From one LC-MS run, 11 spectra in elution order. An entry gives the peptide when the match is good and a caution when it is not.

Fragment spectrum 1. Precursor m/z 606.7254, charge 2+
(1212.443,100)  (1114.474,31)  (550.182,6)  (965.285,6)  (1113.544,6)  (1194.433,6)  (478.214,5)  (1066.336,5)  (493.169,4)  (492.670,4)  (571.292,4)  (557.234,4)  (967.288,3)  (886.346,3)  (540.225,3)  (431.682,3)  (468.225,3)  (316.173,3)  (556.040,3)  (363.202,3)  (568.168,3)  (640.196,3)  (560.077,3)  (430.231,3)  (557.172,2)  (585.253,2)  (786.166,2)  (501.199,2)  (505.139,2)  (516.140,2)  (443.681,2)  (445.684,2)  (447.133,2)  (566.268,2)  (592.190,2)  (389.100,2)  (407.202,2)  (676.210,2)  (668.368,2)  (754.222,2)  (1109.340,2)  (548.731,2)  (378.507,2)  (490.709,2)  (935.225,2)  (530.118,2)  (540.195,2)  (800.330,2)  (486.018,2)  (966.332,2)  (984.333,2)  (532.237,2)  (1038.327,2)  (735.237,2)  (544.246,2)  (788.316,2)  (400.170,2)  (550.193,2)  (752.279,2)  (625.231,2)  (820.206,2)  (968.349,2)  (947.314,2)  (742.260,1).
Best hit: LDSHS(+79.97)DDDTK
Conf.: moderate
Alternative assignments: LDS(+79.97)HSDDDTK - very weak
Localization is not certain.
Peak assignments (first sequence): y7-H3PO4++ = 400.170 | y8-H3PO4++ = 443.681 | y4 = 478.214 | y8++ = 492.670 | y8++ isotope = 493.169 | y9-H3PO4++ = 501.199 | y9++ = 550.182 | b6 = 735.237 | b7-H3PO4 = 752.279 | y8-H3PO4 = 886.346 | b8 = 965.285 | y8-H2O = 966.332 | b9-H3PO4 = 968.349 | y8 = 984.333 | b9 = 1066.336 | precursor = 1212.443

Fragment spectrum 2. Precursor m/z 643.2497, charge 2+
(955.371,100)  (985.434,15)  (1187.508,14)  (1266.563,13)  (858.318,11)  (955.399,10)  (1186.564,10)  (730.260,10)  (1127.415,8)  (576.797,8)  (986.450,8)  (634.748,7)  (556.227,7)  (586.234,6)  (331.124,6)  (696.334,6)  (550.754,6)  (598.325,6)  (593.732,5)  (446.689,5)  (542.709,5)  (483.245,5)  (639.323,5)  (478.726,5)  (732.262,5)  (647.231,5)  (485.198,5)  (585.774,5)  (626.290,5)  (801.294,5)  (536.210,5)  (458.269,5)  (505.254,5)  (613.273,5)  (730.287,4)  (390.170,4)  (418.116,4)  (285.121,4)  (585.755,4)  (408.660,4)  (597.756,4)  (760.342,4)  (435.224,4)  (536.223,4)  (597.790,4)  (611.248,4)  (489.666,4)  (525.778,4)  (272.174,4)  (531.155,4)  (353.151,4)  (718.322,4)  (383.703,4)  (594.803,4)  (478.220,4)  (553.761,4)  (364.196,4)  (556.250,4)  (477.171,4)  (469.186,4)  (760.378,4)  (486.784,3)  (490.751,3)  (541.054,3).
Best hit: ASGDPGASGM(+15.99)S(+79.97)PR
Conf.: strong
Alternative assignments: ASGDPGAS(+79.97)GM(+15.99)SPR - very weak
Localization is not certain.
Peak assignments (first sequence): y2 = 272.174 | b4 = 331.124 | y9-H2O++ = 469.186 | b6 = 485.198 | b7 = 556.227 | precursor-CH4SO++ = 611.248 | y6 = 730.260 | y8-H3PO4 = 760.342 | y7 = 801.294 | y8 = 858.318 | y9 = 955.371 | y11 = 1127.415

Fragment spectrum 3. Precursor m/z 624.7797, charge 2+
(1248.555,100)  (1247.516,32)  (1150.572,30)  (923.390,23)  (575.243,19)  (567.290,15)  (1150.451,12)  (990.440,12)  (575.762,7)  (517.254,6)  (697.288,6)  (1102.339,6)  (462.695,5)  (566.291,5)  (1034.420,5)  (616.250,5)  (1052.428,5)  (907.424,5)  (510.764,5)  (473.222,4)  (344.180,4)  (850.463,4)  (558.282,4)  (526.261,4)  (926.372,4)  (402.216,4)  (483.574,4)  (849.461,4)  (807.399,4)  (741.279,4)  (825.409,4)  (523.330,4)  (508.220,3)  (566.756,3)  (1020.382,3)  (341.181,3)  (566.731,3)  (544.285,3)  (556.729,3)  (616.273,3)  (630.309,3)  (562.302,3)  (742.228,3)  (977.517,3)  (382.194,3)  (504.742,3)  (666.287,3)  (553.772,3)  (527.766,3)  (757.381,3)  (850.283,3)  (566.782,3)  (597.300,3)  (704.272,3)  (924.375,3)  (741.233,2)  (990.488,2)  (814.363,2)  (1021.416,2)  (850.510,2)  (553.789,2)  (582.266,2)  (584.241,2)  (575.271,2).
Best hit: VPEPEGQTS(+79.97)PK
Conf.: strong
Alternative assignments: VPEPEGQT(+79.97)SPK - very weak
Localization is not certain.
Peak assignments (first sequence): y10-H3PO4++ = 526.261 | y10-NH3++ = 566.731 | y10++ = 575.243 | precursor-NH3++ = 616.273 | y6 = 697.288 | y8-H3PO4 = 825.409 | b9-H3PO4 = 907.424 | y8 = 923.390 | y9-H2O = 1034.420 | y9 = 1052.428 | precursor = 1248.555

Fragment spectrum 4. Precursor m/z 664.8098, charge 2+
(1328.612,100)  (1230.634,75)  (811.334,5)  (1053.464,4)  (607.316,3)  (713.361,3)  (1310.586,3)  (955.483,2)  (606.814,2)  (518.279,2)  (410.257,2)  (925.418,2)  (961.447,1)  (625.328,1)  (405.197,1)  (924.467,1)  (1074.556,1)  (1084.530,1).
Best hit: RLAS(+79.97)TSDIEEK
Conf.: weak
Alternative assignments: RLASTS(+79.97)DIEEK - very weak; RLAST(+79.97)SDIEEK - very weak
Localization is not certain.
Peak assignments (first sequence): y3 = 405.197 | b4-H3PO4 = 410.257 | y4 = 518.279 | b7-H3PO4 = 713.361 | b7 = 811.334 | b9-H3PO4 = 955.483 | y9-H3PO4 = 961.447 | b9 = 1053.464 | b10-H3PO4 = 1084.530 | precursor = 1328.612

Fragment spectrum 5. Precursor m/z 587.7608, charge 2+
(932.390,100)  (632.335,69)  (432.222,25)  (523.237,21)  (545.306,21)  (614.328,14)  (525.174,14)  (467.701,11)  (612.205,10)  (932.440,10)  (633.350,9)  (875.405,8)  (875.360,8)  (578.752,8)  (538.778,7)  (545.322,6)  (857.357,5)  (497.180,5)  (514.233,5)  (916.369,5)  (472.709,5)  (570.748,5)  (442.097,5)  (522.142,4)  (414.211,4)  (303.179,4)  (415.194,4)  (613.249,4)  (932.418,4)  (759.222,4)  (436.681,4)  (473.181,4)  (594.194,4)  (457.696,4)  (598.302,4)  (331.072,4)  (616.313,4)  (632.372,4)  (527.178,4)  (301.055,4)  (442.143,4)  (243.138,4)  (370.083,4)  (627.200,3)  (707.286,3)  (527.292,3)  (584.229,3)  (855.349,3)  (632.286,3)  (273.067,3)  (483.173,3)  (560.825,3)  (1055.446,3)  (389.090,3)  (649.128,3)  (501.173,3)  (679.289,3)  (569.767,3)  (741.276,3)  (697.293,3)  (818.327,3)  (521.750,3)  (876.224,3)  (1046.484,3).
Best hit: ELGY(+79.97)SLEQR
Conf.: very strong
Peak assignments: b2 = 243.138 | y2 = 303.179 | internal Y(+79.97)S = 331.072 | y3-H2O = 414.211 | y3-NH3 = 415.194 | y3 = 432.222 | y7-H2O++ = 457.696 | internal LGY(+79.97)S = 501.173 | y8-H2O++ = 514.233 | y8++ = 523.237 | b4-H2O = 525.174 | y4-H2O = 527.292 | precursor-H3PO4++ = 538.778 | y4 = 545.306 | precursor-H2O++ = 578.752 | b5-H2O = 612.205 | y5-H2O = 614.328 | y5 = 632.335 | y6-H2O = 857.357 | y6 = 875.360 | y7 = 932.390

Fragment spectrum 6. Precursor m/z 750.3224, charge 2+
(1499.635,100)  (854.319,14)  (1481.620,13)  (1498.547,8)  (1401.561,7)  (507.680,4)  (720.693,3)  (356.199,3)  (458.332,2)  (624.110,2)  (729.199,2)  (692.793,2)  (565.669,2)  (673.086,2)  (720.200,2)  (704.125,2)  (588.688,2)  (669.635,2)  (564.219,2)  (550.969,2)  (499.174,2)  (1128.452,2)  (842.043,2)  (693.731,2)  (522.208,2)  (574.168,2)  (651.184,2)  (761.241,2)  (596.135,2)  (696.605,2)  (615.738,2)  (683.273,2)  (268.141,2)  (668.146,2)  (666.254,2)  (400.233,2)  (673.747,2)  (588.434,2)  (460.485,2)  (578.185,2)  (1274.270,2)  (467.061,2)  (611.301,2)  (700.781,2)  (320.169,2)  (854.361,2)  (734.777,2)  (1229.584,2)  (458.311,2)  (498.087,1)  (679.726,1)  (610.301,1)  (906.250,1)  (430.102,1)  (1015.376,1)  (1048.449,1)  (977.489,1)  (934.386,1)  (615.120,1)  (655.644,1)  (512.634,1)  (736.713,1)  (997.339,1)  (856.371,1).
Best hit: GTLTLC(+57.02)PY(+79.97)HSDR
Conf.: weak
Alternative assignments: GTLTLC(+57.02)PYHS(+79.97)DR - very weak
Localization is not certain.
Peak assignments (first sequence): y7-NH3++ = 499.174 | y7++ = 507.680 | y8++ = 564.219 | y6 = 854.319 | y7-NH3 = 997.339 | precursor = 1499.635

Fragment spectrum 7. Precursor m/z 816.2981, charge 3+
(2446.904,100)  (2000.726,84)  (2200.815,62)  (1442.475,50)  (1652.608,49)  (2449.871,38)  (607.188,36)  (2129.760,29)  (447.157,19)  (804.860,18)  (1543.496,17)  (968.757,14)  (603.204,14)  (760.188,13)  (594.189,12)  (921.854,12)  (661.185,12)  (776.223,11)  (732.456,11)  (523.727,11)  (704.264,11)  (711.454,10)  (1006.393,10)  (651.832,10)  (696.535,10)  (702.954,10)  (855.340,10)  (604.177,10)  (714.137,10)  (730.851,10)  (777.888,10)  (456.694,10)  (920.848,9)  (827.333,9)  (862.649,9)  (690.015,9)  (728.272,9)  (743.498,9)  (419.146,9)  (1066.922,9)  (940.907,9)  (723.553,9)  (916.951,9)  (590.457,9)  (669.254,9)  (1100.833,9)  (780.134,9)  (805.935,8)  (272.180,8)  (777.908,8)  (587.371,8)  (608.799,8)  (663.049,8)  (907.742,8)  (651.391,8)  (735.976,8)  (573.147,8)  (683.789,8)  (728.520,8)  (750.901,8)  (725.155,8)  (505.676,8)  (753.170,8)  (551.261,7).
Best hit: DMAEC(+57.02)STPLPEDC(+57.02)S(+79.97)PTHS(+79.97)PR
Conf.: weak
Alternative assignments: DMAEC(+57.02)STPLPEDC(+57.02)S(+79.97)PT(+79.97)HSPR - very weak; DMAEC(+57.02)STPLPEDC(+57.02)SPT(+79.97)HS(+79.97)PR - very weak
Localization is not certain.
Peak assignments (first sequence): b4 = 447.157 | b5 = 607.188 | y15++ = 920.848 | y11 = 1442.475 | y13 = 1652.608 | y16 = 2000.726 | y17 = 2129.760 | y18 = 2200.815

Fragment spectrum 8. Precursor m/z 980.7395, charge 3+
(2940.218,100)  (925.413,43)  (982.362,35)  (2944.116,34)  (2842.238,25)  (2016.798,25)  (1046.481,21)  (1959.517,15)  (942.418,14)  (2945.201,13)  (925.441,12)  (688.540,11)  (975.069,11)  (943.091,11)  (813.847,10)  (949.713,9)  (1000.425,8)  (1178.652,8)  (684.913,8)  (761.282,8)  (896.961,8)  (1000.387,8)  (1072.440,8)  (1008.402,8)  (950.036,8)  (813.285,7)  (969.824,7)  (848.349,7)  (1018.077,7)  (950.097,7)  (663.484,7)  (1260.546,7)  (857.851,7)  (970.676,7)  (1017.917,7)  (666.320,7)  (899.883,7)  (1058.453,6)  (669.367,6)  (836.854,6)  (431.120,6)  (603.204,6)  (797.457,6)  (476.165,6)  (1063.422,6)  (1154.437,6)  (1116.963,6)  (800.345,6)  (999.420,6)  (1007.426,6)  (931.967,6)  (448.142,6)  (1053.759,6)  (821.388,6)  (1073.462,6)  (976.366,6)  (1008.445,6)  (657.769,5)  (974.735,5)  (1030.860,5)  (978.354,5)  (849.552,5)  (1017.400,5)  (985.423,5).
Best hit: RISSS(+79.97)SVQPC(+57.02)SEEVST(+79.97)PQDSLAQC(+57.02)K
Conf.: very weak
Alternative assignments: RISS(+79.97)SSVQPC(+57.02)SEEVST(+79.97)PQDSLAQC(+57.02)K - very weak; RISSSS(+79.97)VQPC(+57.02)SEEVST(+79.97)PQDSLAQC(+57.02)K - very weak; RIS(+79.97)SSSVQPC(+57.02)SEEVST(+79.97)PQDSLAQC(+57.02)K - very weak
Localization is not certain.
Peak assignments (first sequence): y11++ = 657.769 | b14++ = 813.847 | y7 = 821.388 | b15-H2O++ = 848.349 | b8 = 925.413 | precursor-H2O+++ = 974.735 | precursor-NH3+++ = 975.069 | y17-H2O++ = 999.420 | y17++ = 1008.402 | y9 = 1046.481 | y18-H2O++ = 1063.422 | y18++ = 1072.440 | precursor = 2940.218

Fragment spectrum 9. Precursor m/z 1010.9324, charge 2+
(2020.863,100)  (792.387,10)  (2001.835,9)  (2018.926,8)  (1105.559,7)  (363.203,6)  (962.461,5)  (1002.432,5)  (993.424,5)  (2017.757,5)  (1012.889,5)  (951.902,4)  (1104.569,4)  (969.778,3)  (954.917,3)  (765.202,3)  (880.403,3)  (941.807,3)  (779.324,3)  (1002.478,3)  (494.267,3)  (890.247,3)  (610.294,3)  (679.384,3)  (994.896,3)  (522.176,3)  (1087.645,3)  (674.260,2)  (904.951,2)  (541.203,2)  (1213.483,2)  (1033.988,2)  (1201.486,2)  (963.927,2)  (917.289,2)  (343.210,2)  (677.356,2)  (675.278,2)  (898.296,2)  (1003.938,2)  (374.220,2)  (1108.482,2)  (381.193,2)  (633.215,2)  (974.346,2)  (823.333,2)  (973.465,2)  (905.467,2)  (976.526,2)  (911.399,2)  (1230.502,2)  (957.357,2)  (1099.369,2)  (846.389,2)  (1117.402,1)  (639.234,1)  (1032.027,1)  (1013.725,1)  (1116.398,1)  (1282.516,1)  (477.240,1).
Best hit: NSENQTY(+79.97)QALDSLNTSR
Conf.: weak
Alternative assignments: NSENQT(+79.97)YQALDSLNTSR - very weak; NS(+79.97)ENQTYQALDSLNTSR - very weak
Localization is not certain.
Peak assignments (first sequence): y3 = 363.203 | y4 = 477.240 | y6 = 677.356 | y7 = 792.387 | y8 = 905.467 | b7 = 917.289 | precursor-NH3++ = 1002.432 | b9-NH3 = 1099.369 | y10 = 1104.569 | b9 = 1116.398 | b9 isotope = 1117.402 | precursor = 2020.863

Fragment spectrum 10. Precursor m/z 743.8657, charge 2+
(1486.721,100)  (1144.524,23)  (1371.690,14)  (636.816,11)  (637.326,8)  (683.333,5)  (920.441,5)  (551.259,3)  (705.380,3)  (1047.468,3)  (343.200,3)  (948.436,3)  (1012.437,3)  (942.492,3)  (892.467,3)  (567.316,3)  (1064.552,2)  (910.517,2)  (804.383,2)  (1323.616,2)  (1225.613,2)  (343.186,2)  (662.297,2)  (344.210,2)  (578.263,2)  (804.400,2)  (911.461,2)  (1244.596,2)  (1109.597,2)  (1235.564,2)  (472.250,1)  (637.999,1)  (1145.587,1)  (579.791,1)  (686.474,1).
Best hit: DVKPENLLY(+79.97)TSK
Conf.: strong
Peak assignments: b3 = 343.200 | y10++ = 636.816 | b11-NH3++ = 662.297 | b6 = 683.333 | y6 = 804.383 | b8-NH3 = 892.467 | y8 = 1047.468 | y9 = 1144.524 | b10-H2O = 1235.564 | y11 = 1371.690 | precursor = 1486.721

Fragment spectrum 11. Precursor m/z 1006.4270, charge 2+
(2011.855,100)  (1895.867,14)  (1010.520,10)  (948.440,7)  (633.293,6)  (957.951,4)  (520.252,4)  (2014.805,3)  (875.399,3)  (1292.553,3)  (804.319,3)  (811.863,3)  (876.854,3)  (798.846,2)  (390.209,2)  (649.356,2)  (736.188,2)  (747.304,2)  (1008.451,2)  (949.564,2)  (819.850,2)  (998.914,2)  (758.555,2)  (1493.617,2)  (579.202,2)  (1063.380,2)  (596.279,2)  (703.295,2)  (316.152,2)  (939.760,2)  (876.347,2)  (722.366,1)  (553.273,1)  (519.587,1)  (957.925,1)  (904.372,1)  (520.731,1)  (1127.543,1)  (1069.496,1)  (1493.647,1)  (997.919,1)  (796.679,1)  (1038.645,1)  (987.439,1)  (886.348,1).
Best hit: FLEENSS(+79.97)DPTYTSSLGGK
Conf.: strong
Peak assignments: b3 = 390.209 | b5 = 633.293 | y7 = 649.356 | b6-NH3 = 703.295 | y14++ = 747.304 | y16++ = 876.347 | y16++ isotope = 876.854 | b8-H3PO4 = 904.372 | precursor-NH3++ = 997.919 | y10 = 1010.520 | y12 = 1292.553 | y14 = 1493.617 | precursor = 2011.855

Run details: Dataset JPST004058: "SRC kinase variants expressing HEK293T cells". The sample is from Homo sapiens. HEK293T cells expressing GFP-fused SRC kinase domain variants were compared with GFP-only control cells. Phosphopeptides were enriched and analysed by phosphoproteomics to study the effects of the variants. Recorded for this sample: strain: HEK293T; material: cell lysate; extract: TiO2 phosphopeptide enrichment. The digestion used trypsin.